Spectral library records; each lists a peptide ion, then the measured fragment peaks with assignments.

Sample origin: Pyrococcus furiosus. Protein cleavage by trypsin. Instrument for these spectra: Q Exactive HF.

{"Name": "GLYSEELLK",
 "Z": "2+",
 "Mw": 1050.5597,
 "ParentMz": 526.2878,
 "mz": [119.050, 128.870, 130.086, 136.076, 143.118, 147.113, 171.113, 206.671, 217.083, 223.108, 243.132, 251.100, 260.197, 321.128, 346.123, 372.178, 373.281, 418.198, 459.209, 502.325, 509.191, 622.268, 631.367, 718.397, 881.476],
 "relInt": [29, 28, 52, 999, 726, 77, 126, 346, 38, 38, 30, 30, 98, 62, 199, 40, 50, 26, 133, 58, 41, 27, 109, 271, 177],
 "ann": ["", "", "y1-NH3", "Imm-Y", "a2", "y1", "b2", "", "int. SE", "", "", "", "y2", "", "int. SEE", "int. EEL", "y3", "", "int. SEEL", "y4", "int. YSEE", "", "y5", "y6", ""]}
Chance of being right: 99%

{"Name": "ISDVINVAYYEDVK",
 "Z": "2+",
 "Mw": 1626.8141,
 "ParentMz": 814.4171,
 "mz": [110.072, 115.781, 120.081, 123.723, 129.103, 130.087, 136.076, 147.113, 157.133, 175.120, 185.129, 187.108, 199.182, 200.140, 201.124, 204.134, 206.611, 208.110, 218.151, 224.759, 226.118, 228.134, 246.182, 251.153, 253.130, 254.115, 260.197, 298.141, 302.134, 308.786, 316.151, 319.162, 343.165, 366.214, 387.225, 415.217, 438.023, 442.136, 458.240, 476.529, 490.252, 527.228, 555.218, 571.219, 575.340, 587.346, 653.310, 887.423, 888.403, 902.468, 1007.526, 1015.542, 1106.496],
 "relInt": [231, 60, 109, 58, 766, 158, 567, 332, 78, 329, 78, 206, 80, 82, 90, 76, 939, 59, 125, 59, 198, 103, 273, 66, 353, 99, 75, 295, 139, 62, 503, 64, 80, 260, 164, 126, 62, 999, 129, 58, 71, 262, 284, 72, 70, 75, 139, 155, 66, 88, 69, 97, 77],
 "ann": ["", "", "", "", "y1-H2O", "y1-NH3", "Imm-Y", "y1", "", "", "", "", "", "", "b2", "", "", "", "", "", "", "", "y2", "", "", "", "", "b3-H2O", "int. SDV", "", "b3", "", "", "", "a4", "b4", "", "", "", "", "y4", "", "", "", "", "", "y5", "y7", "", "", "", "", ""]}
Chance of being right: 99%